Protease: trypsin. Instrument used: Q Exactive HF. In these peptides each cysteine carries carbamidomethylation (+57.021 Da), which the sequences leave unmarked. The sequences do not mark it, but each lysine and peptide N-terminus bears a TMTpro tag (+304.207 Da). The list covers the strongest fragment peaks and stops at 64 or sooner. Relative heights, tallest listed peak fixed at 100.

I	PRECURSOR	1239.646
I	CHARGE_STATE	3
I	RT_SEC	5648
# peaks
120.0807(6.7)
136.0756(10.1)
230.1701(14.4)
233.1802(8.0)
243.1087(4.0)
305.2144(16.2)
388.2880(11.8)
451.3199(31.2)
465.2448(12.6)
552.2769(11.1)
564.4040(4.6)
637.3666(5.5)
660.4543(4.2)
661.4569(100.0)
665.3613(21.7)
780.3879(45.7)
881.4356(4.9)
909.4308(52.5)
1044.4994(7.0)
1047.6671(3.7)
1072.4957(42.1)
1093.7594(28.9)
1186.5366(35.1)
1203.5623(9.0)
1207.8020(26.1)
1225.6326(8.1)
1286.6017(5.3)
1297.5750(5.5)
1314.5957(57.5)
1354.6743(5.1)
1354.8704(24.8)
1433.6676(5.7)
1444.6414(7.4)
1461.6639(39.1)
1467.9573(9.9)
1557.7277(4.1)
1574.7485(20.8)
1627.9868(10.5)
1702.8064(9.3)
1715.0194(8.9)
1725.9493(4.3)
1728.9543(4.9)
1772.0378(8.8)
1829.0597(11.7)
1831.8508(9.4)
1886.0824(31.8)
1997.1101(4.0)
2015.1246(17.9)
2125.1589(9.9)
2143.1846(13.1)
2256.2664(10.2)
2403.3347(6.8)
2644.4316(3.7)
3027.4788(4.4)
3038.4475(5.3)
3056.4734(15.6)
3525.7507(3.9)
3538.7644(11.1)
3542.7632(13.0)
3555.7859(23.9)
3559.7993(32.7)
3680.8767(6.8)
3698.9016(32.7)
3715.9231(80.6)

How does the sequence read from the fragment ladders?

Neutral mass 3715.916 Da (precursor m/z 1239.646, 3+).

Beginning at water plus a proton (19.018), read the y ions from the C-terminus:
y1 451.3199: +432.3021 = K(+304.21)
y2 564.4040: +113.0841 = L/I
y3 661.4569: +97.0529 = P
y4 1093.7594: +432.3025 = K(+304.21)
y5 1207.8020: +114.0426 = N
y6 1354.8704: +147.0684 = F
y7 1467.9573: +113.0869 = L/I
y8 1627.9868: +160.0295 = C(+57.02)
y9 1715.0194: +87.0326 = S
y10 1772.0378: +57.0184 = G
y11 1829.0597: +57.0219 = G
y12 1886.0824: +57.0227 = G
y13 2015.1246: +129.0422 = E
y14 2143.1846: +128.0600 = Q
y15 2256.2664: +113.0818 = L/I
y16 2403.3347: +147.0683 = F
Gap between the last y ion and the whole peptide (MH+): 1313.59 = a gap of unknown composition

b series from the N-terminal end, starting value H+ (1.007):
b1 465.2448: +464.2375 = C(+57.02) with the terminal +304.21
b2 552.2769: +87.0321 = S
b3 665.3613: +113.0844 = L/I
b4 780.3879: +115.0266 = D
b5 909.4308: +129.0429 = E
b6 1072.4957: +163.0649 = Y
b7 1186.5366: +114.0409 = N
b8 1314.5957: +128.0591 = Q
b9 1461.6639: +147.0682 = F
b10 1574.7485: +113.0846 = L/I
b11 1702.8064: +128.0579 = Q
b12 1831.8508: +129.0444 = E
b? 3056.4734: +1224.6226 = a gap of unknown composition
Final b -> MH+ less water: 642.44 = a gap of unknown composition

The peptide that matches is CSIDEYNQFLQEGGGSCLFNKPLK, with a calculated mass of 3715.916 Da. Note that the steps do not separate L from I.

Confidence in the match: almost certain
Annotation:
y3: 661.4569
b8: 1314.5957
b5: 909.4308
b4: 780.3879
b6: 1072.4957
b9: 1461.6639
b7: 1186.5366
y12: 1886.0824
y1: 451.3199
y4: 1093.7594
y5: 1207.8020
y6: 1354.8704
b3: 665.3613
b10: 1574.7485
y13: 2015.1246
tag ion: 305.2144
b21: 3056.4734
y14: 2143.1846
b1: 465.2448
y11: 1829.0597
b2: 552.2769
y8: 1627.9868
y15: 2256.2664
imm Y: 136.0756
y7: 1467.9573
y14-18: 2125.1589
b12: 1831.8508
b11: 1702.8064
y9: 1715.0194
y10: 1772.0378
b9-17: 1444.6414
a6: 1044.4994
y16: 2403.3347
imm F: 120.0807
a9: 1433.6676
b8-17: 1297.5750
a3: 637.3666
b21-18: 3038.4475
a8: 1286.6017
a5: 881.4356
y2: 564.4040
b10-17: 1557.7277
y13-18: 1997.1101
internal NQ: 243.1087